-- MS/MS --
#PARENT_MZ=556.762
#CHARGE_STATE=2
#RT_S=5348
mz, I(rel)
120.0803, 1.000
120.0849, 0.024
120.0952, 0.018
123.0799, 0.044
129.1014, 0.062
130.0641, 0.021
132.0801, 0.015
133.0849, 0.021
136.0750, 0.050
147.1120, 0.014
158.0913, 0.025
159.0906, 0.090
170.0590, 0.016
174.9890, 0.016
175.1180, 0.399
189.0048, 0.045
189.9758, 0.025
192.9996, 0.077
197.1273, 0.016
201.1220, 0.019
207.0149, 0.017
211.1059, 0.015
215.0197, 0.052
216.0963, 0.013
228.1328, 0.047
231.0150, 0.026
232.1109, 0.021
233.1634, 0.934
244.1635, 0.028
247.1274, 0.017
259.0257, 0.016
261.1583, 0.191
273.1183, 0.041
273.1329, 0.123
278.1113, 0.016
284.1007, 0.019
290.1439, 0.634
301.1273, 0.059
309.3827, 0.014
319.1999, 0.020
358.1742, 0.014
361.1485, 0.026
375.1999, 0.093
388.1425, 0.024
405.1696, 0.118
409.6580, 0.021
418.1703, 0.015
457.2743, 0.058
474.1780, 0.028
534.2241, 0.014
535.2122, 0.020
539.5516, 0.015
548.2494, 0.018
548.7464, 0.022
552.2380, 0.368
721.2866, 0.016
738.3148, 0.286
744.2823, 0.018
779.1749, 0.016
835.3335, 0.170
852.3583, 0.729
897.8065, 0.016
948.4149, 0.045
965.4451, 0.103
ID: FLNWFDDR
Probability correct: 99%
Elemental formula: C53H69N13O14
Calculated mass: 1111.5087 Da
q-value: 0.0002
Protein: Dolichyl-diphosphooligosaccharide--protein glycosyltransferase subunit STT3 (STT3, P39007)
Protein positions: 66-73
Protein's organism: Saccharomyces cerevisiae
What each peak is:
| m/z | ion |
|---|---|
| 120.0803 | Imm-F |
| 158.0913 | y1-NH3 |
| 159.0906 | Imm-W |
| 175.1180 | y1 |
| 228.1328 | internal-LN |
| 233.1634 | a2 |
| 261.1583 | b2 |
| 273.1183 | y2-NH3 |
| 273.1329 | internal-NW-CO |
| 290.1439 | y2 |
| 301.1273 | internal-NW |
| 358.1742 | b3-NH3 |
| 361.1485 | y5-NH3++ |
| 375.1999 | b3 |
| 388.1425 | y3-NH3 |
| 405.1696 | y3 |
| 418.1703 | y6-NH3++ |
| 534.2241 | y4-H2O |
| 535.2122 | y4-NH3 |
| 548.2494 | precursor-NH3++ |
| 548.7464 | precursor-NH3++ isotope |
| 552.2380 | y4 |
| 721.2866 | y5-NH3 |
| 738.3148 | y5 |
| 835.3335 | y6-NH3 |
| 852.3583 | y6 |
| 948.4149 | y7-NH3 |
| 965.4451 | y7 |

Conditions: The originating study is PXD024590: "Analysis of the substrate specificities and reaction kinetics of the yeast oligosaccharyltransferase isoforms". The sample is from Saccharomyces cerevisiae. Experimental condition: strain: BY4742 derivative; material: purified oligosaccharyltransferase complex; genotype: OST3 complex only (ost6 deletion, OST3 overexpression, OST4-1D4 tag); extract: tryptic peptides, EndoH deglycosylated. The protease used was trypsin. Spectra from Q Exactive, fragmentation method HCD.